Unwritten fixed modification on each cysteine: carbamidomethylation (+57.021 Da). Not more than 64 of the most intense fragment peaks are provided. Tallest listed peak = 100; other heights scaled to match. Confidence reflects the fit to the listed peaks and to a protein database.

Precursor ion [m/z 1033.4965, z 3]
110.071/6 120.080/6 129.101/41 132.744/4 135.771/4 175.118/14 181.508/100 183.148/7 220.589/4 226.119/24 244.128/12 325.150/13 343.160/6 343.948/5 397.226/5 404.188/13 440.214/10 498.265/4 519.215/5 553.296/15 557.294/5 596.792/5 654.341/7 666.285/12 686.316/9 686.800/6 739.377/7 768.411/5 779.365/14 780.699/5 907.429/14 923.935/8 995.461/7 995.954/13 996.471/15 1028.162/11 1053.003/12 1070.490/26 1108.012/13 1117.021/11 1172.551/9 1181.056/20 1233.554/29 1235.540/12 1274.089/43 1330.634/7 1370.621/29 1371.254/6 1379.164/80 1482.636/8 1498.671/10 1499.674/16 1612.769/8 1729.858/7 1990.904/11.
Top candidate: (ac)-GDKPIWEQIGSSFIQHYYQLFDNDR (99%)
Modifications: acetylation on the N-terminus
Chemical formula: C142H200N36O43
Mass error: +3.4 ppm
Explained intensity: 34%
Cleavages seen: 16 of 24
Source protein: Nuclear transport factor 2 (NUTF2, P61970)
Species: Homo sapiens
Residues whose order the peaks leave open: G1-K3, E7-Q8, G10-I14, N23-D24
Peak identities: imm. H 110.07 | imm. F 120.08 | y1 175.12 | b3-H2O 325.15 | b3 343.16 | internal PIW 397.23 | y3 404.19 | b4 440.21 | y4 519.22 | b5 553.30 | y5 666.29 | b6 739.38 | y6 779.37 | y7 907.43 | y16++ 995.46 | b8 996.47 | y8 1070.49 | y9 1233.55 | y10 1370.62 | y11 1498.67 | y11 M+1 1499.67

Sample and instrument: The analysed material came from Homo sapiens. The study asks which post-translational modifications leucyl-tRNA synthetase (LARS) acquires when cells are stimulated with amino acids, linked to its lysosomal, mTORC1-activating role. FLAG-tagged LARS expressed in HEK293T cells was affinity-purified after 24 h amino acid starvation or after 1 h amino acid restimulation, and the LARS gel band was analysed for phosphorylation. The sample: strain: HEK293T; material: cells; genotype: overexpression of FLAG-tagged LARS; extract: anti-FLAG affinity purification, in-gel digest of LARS band. Proteolysis was carried out with trypsin. Spectra from Orbitrap Eclipse.